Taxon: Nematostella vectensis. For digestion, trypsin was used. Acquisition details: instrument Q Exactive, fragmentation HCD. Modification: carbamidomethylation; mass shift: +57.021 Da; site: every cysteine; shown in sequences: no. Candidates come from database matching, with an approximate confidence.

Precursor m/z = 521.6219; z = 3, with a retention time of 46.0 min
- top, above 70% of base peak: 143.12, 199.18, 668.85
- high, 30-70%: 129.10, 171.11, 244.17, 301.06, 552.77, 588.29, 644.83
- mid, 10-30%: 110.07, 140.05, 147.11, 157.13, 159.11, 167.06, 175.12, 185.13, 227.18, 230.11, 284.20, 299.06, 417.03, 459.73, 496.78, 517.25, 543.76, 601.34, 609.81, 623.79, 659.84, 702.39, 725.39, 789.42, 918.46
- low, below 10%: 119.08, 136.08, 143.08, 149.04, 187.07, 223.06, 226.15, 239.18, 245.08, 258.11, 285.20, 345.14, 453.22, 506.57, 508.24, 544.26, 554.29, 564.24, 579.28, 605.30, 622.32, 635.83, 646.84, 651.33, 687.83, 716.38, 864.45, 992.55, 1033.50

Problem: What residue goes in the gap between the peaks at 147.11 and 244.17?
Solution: The residue matching the gap of 97.06 is proline (P), residue mass 97.05.

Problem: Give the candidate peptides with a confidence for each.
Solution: LITQDKNKYNTPK (0.99)

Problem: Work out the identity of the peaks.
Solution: 147.11 (y1), 244.17 (y2), 622.32 (y5), 992.55 (y8), 496.78 (y8++), 554.29 (y9++), 668.85 (y11++), 725.39 (y12++), 227.18 (b2), 129.10 (y1-H2O), 226.15 (y2-H2O), 605.30 (y5-NH3), 609.81 (y10-NH3++), 659.84 (y11-H2O++), 716.38 (y12-H2O++), 199.18 (a2), 345.14 (internal TQD), 136.08 (immonium Y)

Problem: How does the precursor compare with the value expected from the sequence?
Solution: The calculated m/z is 521.6227, so the error is -1.6 ppm.

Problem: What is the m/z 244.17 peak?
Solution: The peak at m/z 244.17 belongs to y2, i.e. the last 2 residues (PK), charge 1+.

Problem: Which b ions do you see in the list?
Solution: b2.